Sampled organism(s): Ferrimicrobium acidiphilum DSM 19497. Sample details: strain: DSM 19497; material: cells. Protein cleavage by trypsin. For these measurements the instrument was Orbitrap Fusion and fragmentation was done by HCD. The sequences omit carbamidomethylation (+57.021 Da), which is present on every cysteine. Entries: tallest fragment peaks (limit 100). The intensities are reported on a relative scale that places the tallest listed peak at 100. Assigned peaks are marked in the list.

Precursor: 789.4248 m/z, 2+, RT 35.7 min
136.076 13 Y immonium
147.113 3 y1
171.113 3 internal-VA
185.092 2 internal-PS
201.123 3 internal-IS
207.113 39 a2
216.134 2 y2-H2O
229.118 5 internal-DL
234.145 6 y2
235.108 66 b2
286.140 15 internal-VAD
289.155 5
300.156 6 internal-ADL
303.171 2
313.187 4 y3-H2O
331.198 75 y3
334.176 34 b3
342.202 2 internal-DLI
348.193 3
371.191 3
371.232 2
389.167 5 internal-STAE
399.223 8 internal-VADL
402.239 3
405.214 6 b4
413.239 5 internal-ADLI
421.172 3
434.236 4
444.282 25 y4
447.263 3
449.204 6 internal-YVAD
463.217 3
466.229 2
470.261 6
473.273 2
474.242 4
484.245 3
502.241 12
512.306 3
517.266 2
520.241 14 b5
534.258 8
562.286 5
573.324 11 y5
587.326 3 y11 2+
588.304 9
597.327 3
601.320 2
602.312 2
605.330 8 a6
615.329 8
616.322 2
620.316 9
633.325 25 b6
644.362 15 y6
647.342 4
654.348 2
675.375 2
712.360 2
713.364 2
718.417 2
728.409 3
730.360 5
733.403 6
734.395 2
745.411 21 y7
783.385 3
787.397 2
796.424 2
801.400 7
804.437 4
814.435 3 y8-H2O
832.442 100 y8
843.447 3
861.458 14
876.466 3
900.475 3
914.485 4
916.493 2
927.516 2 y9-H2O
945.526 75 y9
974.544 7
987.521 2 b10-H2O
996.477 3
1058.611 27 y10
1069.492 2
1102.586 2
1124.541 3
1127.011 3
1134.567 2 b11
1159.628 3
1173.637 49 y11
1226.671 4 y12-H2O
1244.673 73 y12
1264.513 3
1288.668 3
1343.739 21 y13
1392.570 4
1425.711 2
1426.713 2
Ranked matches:
#1 AYVADLISTAELPSK 99%
Elemental formula: C71H116N16O24
Calculated monoisotopic mass: 1576.8348 Da
Organism: Ferrimicrobium acidiphilum
Stretches of unproven order: A1-Y2